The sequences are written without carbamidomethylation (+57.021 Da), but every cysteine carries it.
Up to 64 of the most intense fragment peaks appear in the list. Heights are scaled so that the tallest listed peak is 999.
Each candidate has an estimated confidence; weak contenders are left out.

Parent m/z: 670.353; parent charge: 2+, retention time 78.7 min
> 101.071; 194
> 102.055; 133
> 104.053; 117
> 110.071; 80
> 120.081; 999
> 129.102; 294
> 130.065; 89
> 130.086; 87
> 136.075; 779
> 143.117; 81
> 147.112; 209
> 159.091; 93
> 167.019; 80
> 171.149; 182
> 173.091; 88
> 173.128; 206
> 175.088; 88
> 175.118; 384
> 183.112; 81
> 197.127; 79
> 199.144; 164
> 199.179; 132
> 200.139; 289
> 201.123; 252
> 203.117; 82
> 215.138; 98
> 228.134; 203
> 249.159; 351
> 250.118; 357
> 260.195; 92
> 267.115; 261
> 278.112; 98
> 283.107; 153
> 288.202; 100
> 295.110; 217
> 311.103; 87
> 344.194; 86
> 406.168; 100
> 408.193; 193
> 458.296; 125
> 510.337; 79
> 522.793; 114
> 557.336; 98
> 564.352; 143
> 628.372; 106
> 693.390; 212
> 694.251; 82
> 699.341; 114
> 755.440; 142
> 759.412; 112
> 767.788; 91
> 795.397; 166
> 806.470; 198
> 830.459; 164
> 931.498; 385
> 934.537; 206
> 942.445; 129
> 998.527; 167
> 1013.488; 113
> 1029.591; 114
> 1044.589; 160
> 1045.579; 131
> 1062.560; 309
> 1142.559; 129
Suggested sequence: NYQQIEYLIR (99%)
Modifications: none | Residues whose order the peaks leave open: N1-Y2, Y7-L8
Ion assignments: 101.071: immonium Q, 102.055: immonium E, 136.075: immonium Y, 175.118: y1, 250.118: a2, 278.112: b2, 288.202: y2, 406.168: b3, 522.793: y8-H2O++, 564.352: y4, 693.390: y5, 806.470: y6, 934.537: y7, 1044.589: y8-H2O, 1045.579: y8-NH3

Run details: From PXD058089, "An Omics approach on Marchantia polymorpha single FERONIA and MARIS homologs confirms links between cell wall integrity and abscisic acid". The sample analysed here came from Marchantia polymorpha. Experimental condition: run type: fraction series; material: thallus with rhizoids; pooled conditions: Tak-1, Tak-2, Mpfer-1, Mpmri-1; extract: strong cation exchange fractionation; fraction: SCX fraction 7. Digested with trypsin. Data were collected with HCD fragmentation on Q Exactive Plus.